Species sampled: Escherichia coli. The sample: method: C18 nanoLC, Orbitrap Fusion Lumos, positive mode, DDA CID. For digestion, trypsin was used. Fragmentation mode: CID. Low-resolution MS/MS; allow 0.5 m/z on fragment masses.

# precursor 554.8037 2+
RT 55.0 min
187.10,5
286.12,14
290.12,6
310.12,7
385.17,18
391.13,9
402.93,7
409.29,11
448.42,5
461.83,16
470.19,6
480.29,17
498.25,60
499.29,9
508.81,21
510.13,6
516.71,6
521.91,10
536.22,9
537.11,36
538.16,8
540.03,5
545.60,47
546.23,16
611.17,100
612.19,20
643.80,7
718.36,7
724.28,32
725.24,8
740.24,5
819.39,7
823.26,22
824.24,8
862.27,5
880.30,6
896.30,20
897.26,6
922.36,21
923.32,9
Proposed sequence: SVVVLGYTDR (secure)
Calculated monoisotopic mass: 1107.5924 Da; Share of listed intensity explained: 78%; Bond coverage: 6 of 9; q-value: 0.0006; Protein match: Outer membrane protein A (ompA, P0A911); Protein positions: 254-263; Species: Escherichia coli; Precursor neutral mass: 1107.593 Da
Annotated peaks: [(290.12, "y2"), (391.13, "y3"), (611.17, "y5"), (724.28, "y6"), (823.26, "y7"), (922.36, "y8"), (461.83, "y8++"), (187.10, "b2"), (286.12, "b3"), (385.17, "b4"), (498.25, "b5"), (718.36, "b7"), (819.39, "b8"), (536.22, "y4-H2O"), (537.11, "y4-NH3"), (480.29, "b5-H2O"), (470.19, "a5"), (545.60, "precursor-H2O++"), (499.29, "b5 isotope"), (538.16, "y4-NH3 isotope"), (612.19, "y5 isotope"), (725.24, "y6 isotope"), (824.24, "y7 isotope"), (923.32, "y8 isotope")]